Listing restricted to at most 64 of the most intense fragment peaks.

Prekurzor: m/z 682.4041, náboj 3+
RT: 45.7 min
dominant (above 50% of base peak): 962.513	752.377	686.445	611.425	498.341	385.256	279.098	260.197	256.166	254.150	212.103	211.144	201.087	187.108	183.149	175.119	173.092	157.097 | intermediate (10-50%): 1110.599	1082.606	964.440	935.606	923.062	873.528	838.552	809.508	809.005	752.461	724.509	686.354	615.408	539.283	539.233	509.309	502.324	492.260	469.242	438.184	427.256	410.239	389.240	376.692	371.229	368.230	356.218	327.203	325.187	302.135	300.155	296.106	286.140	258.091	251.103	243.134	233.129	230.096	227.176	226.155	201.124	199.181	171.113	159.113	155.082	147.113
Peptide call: AEVELCRPLVPNILIPIR, probability 50% or AEVELCRPLVPNIIIPIR, probability 50%
Leucine and isoleucine cannot be told apart here.
Observed mass: 2044.190 Da
Annotation under the best match:
175.119,y1 +R
385.256,y3 +PI
498.341,y4 +I
611.425,y5 +L
724.509,y6 +I
838.552,y7 +N
935.606,y8 +P
752.461,y13^2
809.005,y14^2 +L
873.528,y15^2 +E
923.062,y16^2 +V
201.087,b2 +AE
300.155,b3 +V
1110.599,b10
368.230,y3-NH3
173.092,a2
1082.606,a10
325.187,int PNI
809.508,y14^2+i

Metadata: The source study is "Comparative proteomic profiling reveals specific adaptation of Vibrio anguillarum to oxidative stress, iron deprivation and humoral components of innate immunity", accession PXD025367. Sample conditions: organism: Vibrio anguillarum. Protease for the digest: trypsin. Mass spectrometer: Q Exactive. Fragmentation method: HCD.